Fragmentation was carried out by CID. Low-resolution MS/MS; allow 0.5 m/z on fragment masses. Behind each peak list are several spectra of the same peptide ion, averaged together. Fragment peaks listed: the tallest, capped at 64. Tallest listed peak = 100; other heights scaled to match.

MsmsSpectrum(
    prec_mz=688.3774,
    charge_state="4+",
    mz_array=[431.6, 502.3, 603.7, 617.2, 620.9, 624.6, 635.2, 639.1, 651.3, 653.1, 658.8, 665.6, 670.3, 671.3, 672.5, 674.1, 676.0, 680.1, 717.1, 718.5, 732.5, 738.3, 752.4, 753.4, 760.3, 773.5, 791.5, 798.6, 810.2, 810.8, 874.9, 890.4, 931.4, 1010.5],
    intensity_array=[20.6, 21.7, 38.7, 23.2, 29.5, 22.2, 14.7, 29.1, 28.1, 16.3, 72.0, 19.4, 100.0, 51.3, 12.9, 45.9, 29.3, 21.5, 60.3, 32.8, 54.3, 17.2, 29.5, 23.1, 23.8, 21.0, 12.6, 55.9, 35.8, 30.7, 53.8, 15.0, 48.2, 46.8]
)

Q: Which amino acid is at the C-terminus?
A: K = lysine.

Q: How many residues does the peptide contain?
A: 25 amino acid residues.

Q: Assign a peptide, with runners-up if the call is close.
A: {"VSRDYGVLIEDAGVAFRGLFLIDPK": "99%"}

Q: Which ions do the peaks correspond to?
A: y(18)+++ at 658.8, y(13)++ at 717.1, y(6) at 732.5, y(16)++ at 874.9, y(17)++ at 931.4, b(19)++ at 1010.5, y(15)++ at 810.2, y(14)++ at 752.4, y(11)++ at 639.1, b(7)-NH3 at 760.3, b(17)+++ at 617.2, b(11)++ at 624.6, b(9)++ or y(14)+++ at 502.3, b(15)++ at 773.5, b(14)++ at 738.3, b(8) at 890.4

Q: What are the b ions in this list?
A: b8, b11, b14, b15, b17 and b19.

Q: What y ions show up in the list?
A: y6, y11, y13, y14, y15, y16, y17 and y18.

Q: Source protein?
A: Peroxiredoxin tpx1 (tpx1, O74887), residues 108 to 132.